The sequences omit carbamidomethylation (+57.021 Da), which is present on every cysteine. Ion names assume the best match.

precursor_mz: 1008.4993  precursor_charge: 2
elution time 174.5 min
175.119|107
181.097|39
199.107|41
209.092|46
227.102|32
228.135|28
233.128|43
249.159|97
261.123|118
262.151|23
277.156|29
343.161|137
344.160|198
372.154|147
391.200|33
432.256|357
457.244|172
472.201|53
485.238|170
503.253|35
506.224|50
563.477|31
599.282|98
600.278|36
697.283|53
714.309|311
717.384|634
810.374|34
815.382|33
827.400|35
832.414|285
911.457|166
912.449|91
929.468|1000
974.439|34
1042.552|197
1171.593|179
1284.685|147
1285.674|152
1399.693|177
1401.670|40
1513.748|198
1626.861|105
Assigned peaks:
175.119,y1
199.107,a2
209.092,b2-H2O
227.102,b2
228.135,int LN
233.128,int PY-CO
249.159,int YL-CO
261.123,int PY
277.156,int YL
343.161,int LND
372.154,b3-H2O
391.200,int YLN
432.256,y4
472.201,int NDLE
485.238,b4-H2O
503.253,b4
506.224,int YLND
599.282,b5-H2O
714.309,b6-H2O
717.384,y7
815.382,y8-NH3
832.414,y8
911.457,y9-H2O
912.449,y9-NH3
929.468,y9
974.439,b8
1042.552,y10
1171.593,y11
1284.685,y12
1399.693,y13
1513.748,y14
Best candidate: EPYLNDLELPS[Formyl]GLDSGLR
ID confidence: 0.90
Other possibilities: none close
Chemical formula: C88H138N22O32 | Theoretical neutral mass: 2014.9848 Da | Mass error: -0.3 ppm | Explained intensity: 85% | Bond coverage: 11 of 17 | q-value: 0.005 | Neutral mass: 2014.984 Da | Order not shown by the fragments: E1-P2, Y3-L4, G12-D14, S15-L17

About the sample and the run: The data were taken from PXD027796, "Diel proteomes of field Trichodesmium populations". The proteins were cleaved with trypsin. The data come from Q Exactive HF.